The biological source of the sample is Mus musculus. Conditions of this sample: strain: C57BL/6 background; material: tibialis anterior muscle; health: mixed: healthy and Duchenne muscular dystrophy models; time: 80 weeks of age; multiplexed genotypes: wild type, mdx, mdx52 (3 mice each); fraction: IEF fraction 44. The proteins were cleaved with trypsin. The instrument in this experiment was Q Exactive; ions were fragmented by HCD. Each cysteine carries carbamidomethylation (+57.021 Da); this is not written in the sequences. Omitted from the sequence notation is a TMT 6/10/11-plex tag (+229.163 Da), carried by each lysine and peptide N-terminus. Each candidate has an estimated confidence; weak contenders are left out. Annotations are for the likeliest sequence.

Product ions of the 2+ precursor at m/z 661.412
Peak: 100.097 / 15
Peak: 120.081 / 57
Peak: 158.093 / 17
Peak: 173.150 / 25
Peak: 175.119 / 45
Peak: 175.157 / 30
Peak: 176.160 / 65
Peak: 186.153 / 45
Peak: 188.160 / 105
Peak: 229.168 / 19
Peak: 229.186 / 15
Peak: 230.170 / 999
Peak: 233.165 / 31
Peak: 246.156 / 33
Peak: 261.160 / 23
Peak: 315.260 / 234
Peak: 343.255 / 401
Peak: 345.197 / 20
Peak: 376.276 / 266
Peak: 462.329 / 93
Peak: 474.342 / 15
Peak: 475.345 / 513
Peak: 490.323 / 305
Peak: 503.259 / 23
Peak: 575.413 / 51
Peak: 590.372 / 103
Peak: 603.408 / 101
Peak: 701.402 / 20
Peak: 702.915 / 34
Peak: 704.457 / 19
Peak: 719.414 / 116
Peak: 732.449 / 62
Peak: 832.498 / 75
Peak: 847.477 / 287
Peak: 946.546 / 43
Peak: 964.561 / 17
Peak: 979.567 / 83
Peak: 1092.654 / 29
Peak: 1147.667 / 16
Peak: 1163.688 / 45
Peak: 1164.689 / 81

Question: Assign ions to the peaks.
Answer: [(120.081, "immonium F"), (230.170, "intact tag"), (233.165, "internal FI-CO"), (261.160, "internal FI"), (315.260, "a1"), (343.255, "b1"), (376.276, "y1"), (462.329, "a2"), (475.345, "y2"), (490.323, "b2"), (575.413, "a3"), (590.372, "y3"), (603.408, "b3"), (701.402, "y4-H2O"), (704.457, "a4"), (719.414, "y4"), (732.449, "b4"), (832.498, "y5"), (847.477, "b5"), (946.546, "b6"), (979.567, "y6")]

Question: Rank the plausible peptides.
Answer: {"LFIEDVK": 0.99}

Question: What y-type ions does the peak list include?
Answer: y1, y2, y3, y4, y5 and y6.

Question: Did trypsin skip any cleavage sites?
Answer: None.